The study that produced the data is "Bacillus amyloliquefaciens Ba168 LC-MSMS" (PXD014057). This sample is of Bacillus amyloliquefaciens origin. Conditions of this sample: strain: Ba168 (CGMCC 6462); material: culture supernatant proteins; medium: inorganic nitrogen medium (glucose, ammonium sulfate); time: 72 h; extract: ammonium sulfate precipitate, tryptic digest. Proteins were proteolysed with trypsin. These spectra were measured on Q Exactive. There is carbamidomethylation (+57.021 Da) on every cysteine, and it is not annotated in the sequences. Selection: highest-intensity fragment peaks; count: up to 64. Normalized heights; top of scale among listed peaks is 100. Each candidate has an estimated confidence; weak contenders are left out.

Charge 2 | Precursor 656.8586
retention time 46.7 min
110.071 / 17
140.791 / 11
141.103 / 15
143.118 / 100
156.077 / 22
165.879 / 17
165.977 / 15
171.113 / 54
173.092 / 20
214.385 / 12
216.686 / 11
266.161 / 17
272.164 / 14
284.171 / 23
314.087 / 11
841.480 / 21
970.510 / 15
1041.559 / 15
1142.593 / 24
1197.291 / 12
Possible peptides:
1) GITAETTELLHK (confidence 90%)
Modified residues: none; Theoretical neutral mass: 1311.7034 Da; Precursor mass error: -0.6 ppm; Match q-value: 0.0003; Organism: Bacillus amyloliquefaciens; Precursor neutral mass: 1311.703 Da; Order not shown by the fragments: G1-I2, T6-L10, H11-K12
Peak identities: [(284.171, "y2"), (841.480, "y7"), (970.510, "y8"), (1041.559, "y9"), (1142.593, "y10"), (171.113, "b2"), (272.164, "b3"), (266.161, "y2-H2O"), (143.118, "a2"), (173.092, "internal TA"), (110.071, "Imm-H")]